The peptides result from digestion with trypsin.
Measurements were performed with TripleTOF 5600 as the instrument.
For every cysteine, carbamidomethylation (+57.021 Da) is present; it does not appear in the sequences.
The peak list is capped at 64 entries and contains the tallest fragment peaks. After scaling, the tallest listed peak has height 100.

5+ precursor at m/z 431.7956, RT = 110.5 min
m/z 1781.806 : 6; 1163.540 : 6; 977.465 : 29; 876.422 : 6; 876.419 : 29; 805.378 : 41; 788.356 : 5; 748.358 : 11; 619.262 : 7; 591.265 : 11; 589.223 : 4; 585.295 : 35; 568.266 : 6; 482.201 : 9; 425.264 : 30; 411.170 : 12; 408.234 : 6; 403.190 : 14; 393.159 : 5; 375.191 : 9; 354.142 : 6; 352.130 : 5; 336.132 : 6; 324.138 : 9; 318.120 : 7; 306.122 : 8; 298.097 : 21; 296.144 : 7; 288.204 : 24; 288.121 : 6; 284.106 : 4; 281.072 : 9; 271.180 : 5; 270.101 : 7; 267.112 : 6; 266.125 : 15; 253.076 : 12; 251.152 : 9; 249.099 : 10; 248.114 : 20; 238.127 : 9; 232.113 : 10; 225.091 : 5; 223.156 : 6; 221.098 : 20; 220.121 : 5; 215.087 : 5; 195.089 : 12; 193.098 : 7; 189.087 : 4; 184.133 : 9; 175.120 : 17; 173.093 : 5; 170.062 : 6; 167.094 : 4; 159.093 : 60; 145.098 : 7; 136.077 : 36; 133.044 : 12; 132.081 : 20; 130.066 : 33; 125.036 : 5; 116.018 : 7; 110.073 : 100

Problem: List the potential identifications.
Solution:
1. NCVSEHGAHWTAGYCHLR, fairly high

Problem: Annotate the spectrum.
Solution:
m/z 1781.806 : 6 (y15); 1163.540 : 6 (y9); 977.465 : 29 (y8); 876.422 : 6 (n/a); 876.419 : 29 (y7); 805.378 : 41 (y6); 788.356 : 5 (y6-NH3); 748.358 : 11 (y5); 619.262 : 7 (n/a); 591.265 : 11 (n/a); 589.223 : 4 (n/a); 585.295 : 35 (y4); 568.266 : 6 (y4-NH3); 482.201 : 9 (n/a); 425.264 : 30 (y3); 411.170 : 12 (n/a); 408.234 : 6 (y3-NH3); 403.190 : 14 (y6^2); 393.159 : 5 (n/a); 375.191 : 9 (n/a); 354.142 : 6 (int(SEH)); 352.130 : 5 (n/a); 336.132 : 6 (int(SEH-H2O)); 324.138 : 9 (n/a); 318.120 : 7 (n/a); 306.122 : 8 (n/a); 298.097 : 21 (int(CH)); 296.144 : 7 (n/a); 288.204 : 24 (y2); 288.121 : 6 (n/a); 284.106 : 4 (n/a); 281.072 : 9 (n/a); 271.180 : 5 (y2-NH3); 270.101 : 7 (int(CH-CO)); 267.112 : 6 (int(EH)); 266.125 : 15 (int(HGA)); 253.076 : 12 (n/a); 251.152 : 9 (int(HL)); 249.099 : 10 (int(EH-H2O)); 248.114 : 20 (n/a); 238.127 : 9 (n/a); 232.113 : 10 (n/a); 225.091 : 5 (n/a); 223.156 : 6 (int(HL-CO)); 221.098 : 20 (n/a); 220.121 : 5 (n/a); 215.087 : 5 (n/a); 195.089 : 12 (int(HG)); 193.098 : 7 (n/a); 189.087 : 4 (n/a); 184.133 : 9 (n/a); 175.120 : 17 (y1); 173.093 : 5 (int(TA)); 170.062 : 6 (n/a); 167.094 : 4 (int(HG-CO)); 159.093 : 60 (immonium W); 145.098 : 7 (int(TA-CO)); 136.077 : 36 (immonium Y); 133.044 : 12 (immonium C(cam)); 132.081 : 20 (n/a); 130.066 : 33 (n/a); 125.036 : 5 (n/a); 116.018 : 7 (n/a); 110.073 : 100 (immonium H)

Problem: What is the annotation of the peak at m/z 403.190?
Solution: m/z 403.190, ion y6^2, the last 6 residues (GYCHLR), charge 2+.

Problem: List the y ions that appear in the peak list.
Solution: y1, y2, y3, y4, y5, y6, y7, y8, y9 and y15.

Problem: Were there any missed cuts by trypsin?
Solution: It has none.